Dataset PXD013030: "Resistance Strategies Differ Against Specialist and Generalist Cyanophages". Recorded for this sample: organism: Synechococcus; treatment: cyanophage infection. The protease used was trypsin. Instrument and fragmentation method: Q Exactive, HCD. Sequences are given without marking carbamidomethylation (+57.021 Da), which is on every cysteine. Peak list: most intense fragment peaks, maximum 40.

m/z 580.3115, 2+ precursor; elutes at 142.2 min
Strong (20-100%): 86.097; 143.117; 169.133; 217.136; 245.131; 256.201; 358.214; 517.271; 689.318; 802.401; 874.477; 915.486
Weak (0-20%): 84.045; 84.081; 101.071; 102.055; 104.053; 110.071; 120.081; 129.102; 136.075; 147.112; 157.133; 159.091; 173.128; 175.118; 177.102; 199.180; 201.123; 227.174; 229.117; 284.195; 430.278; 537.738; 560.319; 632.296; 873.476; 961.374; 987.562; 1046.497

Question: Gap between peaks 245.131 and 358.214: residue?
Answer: Gap 113.083: leucine or isoleucine (L/I), residue mass 113.084.

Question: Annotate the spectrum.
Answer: y1 (175.118) | y5 (517.271) | y6 (632.296) | y7 (689.318) | y8 (802.401) | y9 (915.486) | b2 (245.131) | b3 (358.214) | a2 (217.136) | internal LL-CO (199.180) | internal LL (227.174) | internal LLG (284.195) | immonium L/I (86.097) | immonium M (104.053)

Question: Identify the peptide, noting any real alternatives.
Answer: {"LMLLGDGSPTR": "99%"}